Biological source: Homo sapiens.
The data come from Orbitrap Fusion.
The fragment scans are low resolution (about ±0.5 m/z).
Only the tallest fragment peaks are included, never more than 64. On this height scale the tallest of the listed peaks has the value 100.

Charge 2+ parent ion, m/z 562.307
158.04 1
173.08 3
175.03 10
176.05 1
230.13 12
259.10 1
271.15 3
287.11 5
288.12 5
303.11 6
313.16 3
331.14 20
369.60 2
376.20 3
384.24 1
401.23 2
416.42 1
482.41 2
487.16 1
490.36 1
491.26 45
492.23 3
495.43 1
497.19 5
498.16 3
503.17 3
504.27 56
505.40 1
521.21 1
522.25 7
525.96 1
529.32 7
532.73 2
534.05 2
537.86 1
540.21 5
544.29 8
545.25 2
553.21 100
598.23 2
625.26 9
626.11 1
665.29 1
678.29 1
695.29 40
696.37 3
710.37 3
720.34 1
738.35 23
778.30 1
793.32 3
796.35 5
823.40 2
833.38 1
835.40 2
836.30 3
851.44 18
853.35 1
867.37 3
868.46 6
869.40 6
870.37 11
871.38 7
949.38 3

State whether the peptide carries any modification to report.
Yes, specifically a TMT 6/10/11-plex tag on the N-terminus and phosphorylation on S3.

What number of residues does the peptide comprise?
It has 7 residues.

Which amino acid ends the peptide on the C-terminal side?
R = arginine.

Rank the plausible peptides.
1. [TMT6plex]-TPS[Phospho]QIIR: confident, 99%

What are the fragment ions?
mz,ion
175.03,y1
529.32,y4
793.32,y6
331.14,b1
836.30,b5
949.38,b6
271.15,y2-NH3
598.23,y5-H3PO4
695.29,y6-H3PO4
497.19,b3-H3PO4
625.26,b4-H3PO4
738.35,b5-H3PO4
851.44,b6-H3PO4
303.11,a1
553.21,p-H2O++
626.11,b4-H3PO4 isotope